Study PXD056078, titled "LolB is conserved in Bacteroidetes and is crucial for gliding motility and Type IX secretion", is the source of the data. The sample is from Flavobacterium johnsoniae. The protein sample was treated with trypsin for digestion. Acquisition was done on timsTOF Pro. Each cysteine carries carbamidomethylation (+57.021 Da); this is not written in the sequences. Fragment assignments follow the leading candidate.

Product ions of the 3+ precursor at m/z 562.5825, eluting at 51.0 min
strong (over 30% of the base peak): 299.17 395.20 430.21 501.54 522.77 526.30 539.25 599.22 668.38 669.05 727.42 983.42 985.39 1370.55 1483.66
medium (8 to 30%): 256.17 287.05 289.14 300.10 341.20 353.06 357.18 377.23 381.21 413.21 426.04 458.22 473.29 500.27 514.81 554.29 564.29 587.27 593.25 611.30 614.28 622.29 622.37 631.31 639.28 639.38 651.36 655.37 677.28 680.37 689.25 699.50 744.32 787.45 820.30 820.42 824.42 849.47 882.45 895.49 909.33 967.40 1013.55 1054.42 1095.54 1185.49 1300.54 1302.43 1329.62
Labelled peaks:
1185.49	y10
593.25	y10^2
1300.54	y11 +D
677.28	y12-H2O^2
Proposed peptide: GGSIADYAFNDSEPDK - 0.60